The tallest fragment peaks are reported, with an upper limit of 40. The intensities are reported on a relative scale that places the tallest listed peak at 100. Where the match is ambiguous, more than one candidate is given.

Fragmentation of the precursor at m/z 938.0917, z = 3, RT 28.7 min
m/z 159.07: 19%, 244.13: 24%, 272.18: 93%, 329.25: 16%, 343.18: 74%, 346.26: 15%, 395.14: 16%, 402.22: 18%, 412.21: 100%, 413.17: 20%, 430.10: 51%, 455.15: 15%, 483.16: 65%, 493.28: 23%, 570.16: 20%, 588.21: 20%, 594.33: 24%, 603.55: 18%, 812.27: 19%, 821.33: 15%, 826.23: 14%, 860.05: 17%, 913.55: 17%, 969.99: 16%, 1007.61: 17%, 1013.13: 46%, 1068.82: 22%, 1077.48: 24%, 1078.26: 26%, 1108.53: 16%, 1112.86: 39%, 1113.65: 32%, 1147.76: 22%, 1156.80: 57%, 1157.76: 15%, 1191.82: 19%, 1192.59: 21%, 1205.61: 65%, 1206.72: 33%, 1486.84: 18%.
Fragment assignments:
  346.26 y3 +QAK
  493.28 y4 +F
  594.33 y5 +T
  821.33 y7 +VQ
  1007.61 y9 +AD
  1108.53 y10 +T
  1205.61 y11 +P
  1486.84 y14 +SGH
  812.27 y15^2 +H
  1013.13 y19^2
  1077.48 y20^2 +E
  1112.86 y21^2 +A
  1156.80 y22^2 +S
  272.18 b2 +C(+57.02)Q(-17.03)
  343.18 b3 +A
  430.10 b4 +S
  588.21 b6 +AS
  329.25 y3-NH3
  1147.76 y22-H2O^2
  412.21 b4-H2O
  483.16 b5-H2O
  570.16 b6-H2O
  244.13 a2
  402.22 a4 or y7-H2O^2
  413.17 b4-H2O M+1
  1206.72 y11 M+1
Interpretation: C(+57.02)Q(-17.03)ASASAESLNSHSGHPTADVQTFQAK
P(correct): 75%

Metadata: Organisms in this study: Homo sapiens and Human coronavirus OC43. The study maps the subcellular location of human proteins by immuno-capture of organelles and subcellular structures from HEK293 cells carrying CRISPR-introduced endogenous tags, followed by mass spectrometry. It also profiles how protein localization changes after infection with coronavirus OC43. A centrifugation-based nuclear/organelle/cytosol fractionation complements the immunoprecipitations. Sample conditions: strain: HEK293; material: cells. Proteolysis: trypsin. Instrument: Orbitrap Fusion Lumos (fragmentation by HCD). Fragment masses are of low resolution, good to about 0.5 m/z.